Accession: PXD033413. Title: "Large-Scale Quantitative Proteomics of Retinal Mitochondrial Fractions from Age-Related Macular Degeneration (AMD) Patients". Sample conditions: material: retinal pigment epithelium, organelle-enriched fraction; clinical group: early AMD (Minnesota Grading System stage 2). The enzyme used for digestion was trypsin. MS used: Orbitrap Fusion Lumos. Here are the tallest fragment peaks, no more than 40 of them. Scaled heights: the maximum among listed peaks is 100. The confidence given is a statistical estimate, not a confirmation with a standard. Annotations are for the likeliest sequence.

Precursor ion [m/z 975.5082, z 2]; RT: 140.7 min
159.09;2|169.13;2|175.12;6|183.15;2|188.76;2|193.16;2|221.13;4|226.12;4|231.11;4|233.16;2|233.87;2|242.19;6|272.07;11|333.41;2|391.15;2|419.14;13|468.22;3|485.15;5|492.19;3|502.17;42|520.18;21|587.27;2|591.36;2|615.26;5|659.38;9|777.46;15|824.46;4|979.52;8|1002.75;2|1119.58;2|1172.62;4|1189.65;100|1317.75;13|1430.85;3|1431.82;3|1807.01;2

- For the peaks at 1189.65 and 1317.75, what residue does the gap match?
  The gap amounts to 128.10; the matching residue is lysine (K) at residue mass 128.09.

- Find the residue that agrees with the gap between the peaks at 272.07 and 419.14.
  The two peaks differ by 147.07; this matches phenylalanine (F), residue mass 147.07.

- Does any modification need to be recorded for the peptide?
  Yes. To report: cyclised carbamidomethylation on C1.

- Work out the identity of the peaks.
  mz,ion
175.12,y(1)
242.19,internal LK
272.07,b(2)
391.15,a(3)
419.14,b(3)
492.19,a(4)
502.17,b(4)-H2O
520.18,b(4)
591.36,y(5)
615.26,b(5)-H2O
659.38,y(12)(2+)
777.46,y(7)
979.52,y(9)
1172.62,y(11)-NH3
1189.65,y(11)
1317.75,y(12)
1807.01,y(16)

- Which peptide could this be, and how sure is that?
  C[Pyro-carbamidomethyl]QFTLKPISDSVGVFLR - fairly confident

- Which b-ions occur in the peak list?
  b2, b3 and b4.

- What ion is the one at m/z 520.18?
  m/z 520.18: b(4), the first 4 residues (CQFT), charge 1+.

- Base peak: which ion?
  The ion y(11) gives the peak at m/z 1189.65; it corresponds to the last 11 residues (PISDSVGVFLR), charge 1+.